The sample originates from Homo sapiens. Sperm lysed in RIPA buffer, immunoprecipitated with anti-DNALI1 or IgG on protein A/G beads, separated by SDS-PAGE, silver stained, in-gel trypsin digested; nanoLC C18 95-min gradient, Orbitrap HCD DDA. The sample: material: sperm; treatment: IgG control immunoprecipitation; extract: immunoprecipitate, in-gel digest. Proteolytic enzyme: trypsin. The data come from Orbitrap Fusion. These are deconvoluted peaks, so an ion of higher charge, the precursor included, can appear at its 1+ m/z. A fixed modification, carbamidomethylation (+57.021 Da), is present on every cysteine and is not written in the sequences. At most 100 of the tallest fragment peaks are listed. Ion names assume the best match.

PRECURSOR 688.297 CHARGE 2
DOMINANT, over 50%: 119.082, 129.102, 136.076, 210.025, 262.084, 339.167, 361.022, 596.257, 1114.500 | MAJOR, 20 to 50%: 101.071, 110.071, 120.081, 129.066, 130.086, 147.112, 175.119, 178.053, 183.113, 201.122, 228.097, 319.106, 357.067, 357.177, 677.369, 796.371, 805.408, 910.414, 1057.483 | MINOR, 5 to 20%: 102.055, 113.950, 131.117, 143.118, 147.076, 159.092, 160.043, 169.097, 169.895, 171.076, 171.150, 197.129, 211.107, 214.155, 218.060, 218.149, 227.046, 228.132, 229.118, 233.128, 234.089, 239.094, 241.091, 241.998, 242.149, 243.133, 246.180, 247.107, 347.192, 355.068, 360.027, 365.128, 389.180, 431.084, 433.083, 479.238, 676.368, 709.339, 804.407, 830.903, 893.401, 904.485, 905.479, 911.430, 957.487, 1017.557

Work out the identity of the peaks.
imm. F = 120.081, y1 = 175.119, a2 = 234.089, b2 = 262.084, b3 = 319.106, internal CGF = 365.128, y5 = 596.257, y6 = 709.339, y7 = 796.371, y8 = 910.414, y9 = 1057.483, y10 = 1114.500

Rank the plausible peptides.
TCGFNSIGCGFR [99%]